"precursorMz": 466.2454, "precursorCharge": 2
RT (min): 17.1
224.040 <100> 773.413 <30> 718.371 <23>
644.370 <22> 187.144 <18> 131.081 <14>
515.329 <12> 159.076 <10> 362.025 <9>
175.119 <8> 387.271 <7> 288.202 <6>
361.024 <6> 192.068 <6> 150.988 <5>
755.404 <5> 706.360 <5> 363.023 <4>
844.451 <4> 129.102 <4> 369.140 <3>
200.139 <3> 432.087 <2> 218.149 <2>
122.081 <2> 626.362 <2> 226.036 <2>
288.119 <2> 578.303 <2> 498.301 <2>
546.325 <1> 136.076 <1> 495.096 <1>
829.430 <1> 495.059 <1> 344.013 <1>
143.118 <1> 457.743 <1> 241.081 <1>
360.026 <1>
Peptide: SAEEQVLR
Estimated confidence: 0.99
Next best: nothing close
Modified residues: none
Chemical formula: C38H66N12O15
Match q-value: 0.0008
Protein match: Uncharacterized protein (SS50377_12805, V6M1M3)
Location: 213-220
Observed mass: 930.476 Da
Fragment assignments: 131.081 -> a2; 159.076 -> b2; 175.119 -> y1; 288.119 -> b3; 288.202 -> y2; 387.271 -> y3; 498.301 -> y4-NH3; 515.329 -> y4; 626.362 -> y5-H2O; 644.370 -> y5; 755.404 -> y6-H2O; 773.413 -> y6; 844.451 -> y7

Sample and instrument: Organism of origin: Spironucleus salmonicida. Sample details: extract: native anti-HA co-immunoprecipitation eluate. Enzyme used for proteolysis: trypsin. For these measurements the instrument was Orbitrap Fusion Lumos.